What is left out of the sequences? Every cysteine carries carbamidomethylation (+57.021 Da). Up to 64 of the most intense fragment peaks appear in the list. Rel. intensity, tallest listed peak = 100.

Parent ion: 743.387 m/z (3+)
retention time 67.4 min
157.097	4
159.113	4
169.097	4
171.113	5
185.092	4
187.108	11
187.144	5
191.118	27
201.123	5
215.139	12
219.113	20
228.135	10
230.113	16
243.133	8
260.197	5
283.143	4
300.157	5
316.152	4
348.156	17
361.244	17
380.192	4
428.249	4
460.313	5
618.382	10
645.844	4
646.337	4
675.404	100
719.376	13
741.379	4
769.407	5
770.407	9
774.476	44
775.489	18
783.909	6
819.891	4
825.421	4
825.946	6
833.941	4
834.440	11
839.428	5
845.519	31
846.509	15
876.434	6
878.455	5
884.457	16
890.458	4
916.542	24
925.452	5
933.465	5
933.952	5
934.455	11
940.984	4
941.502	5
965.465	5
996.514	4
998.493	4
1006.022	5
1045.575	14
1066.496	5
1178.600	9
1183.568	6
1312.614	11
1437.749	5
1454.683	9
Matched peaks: none made
Call: none found
Precursor neutral mass: 2227.139 Da

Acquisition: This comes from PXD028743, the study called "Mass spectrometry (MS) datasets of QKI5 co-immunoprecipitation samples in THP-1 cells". Species of origin: Homo sapiens. Conditions of this sample: strain: THP-1; material: nuclear lysate; treatment: IgG control immunoprecipitation. Proteins were proteolysed with trypsin. The instrument was Q Exactive, and the fragmentation method was HCD.